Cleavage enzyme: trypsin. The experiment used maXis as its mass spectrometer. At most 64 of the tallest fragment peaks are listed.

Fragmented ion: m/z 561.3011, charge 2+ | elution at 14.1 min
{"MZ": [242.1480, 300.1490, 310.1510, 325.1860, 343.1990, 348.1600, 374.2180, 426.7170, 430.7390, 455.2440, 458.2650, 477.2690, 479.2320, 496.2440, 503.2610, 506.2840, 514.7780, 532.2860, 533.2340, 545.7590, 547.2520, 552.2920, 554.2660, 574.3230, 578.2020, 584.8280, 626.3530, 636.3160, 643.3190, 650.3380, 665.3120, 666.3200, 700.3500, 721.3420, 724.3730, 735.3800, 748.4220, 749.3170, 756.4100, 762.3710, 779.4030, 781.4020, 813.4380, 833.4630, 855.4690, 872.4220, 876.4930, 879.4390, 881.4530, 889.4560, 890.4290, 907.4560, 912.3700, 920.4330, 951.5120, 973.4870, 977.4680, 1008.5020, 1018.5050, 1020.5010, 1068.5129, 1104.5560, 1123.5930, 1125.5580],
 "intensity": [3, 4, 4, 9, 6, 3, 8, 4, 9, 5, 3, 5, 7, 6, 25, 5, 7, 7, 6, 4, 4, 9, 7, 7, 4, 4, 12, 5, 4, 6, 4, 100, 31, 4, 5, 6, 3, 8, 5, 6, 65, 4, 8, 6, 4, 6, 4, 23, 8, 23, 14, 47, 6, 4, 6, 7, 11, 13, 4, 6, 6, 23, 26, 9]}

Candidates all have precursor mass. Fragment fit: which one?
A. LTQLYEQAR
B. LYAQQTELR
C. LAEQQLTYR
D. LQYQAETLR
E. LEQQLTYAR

A fits best.

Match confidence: high, 99%
Fragment annotation:
| m/z | ion |
|---|---|
| 666.3200 | y5 |
| 779.4030 | y6 |
| 907.4560 | y7 |
| 503.2610 | y4 |
| 889.4560 | y7-H2O |
| 890.4290 | y7-NH3 |
| 1008.5020 | y8 |
| 552.2920 | precursor-H2O^2+ |
| 325.1860 | b3-H2O |
| 374.2180 | y3 |
| 762.3710 | y6-NH3 |
| 496.2440 | y8-NH3^2+ |
| 343.1990 | b3 |
| 242.1480 | internal QL |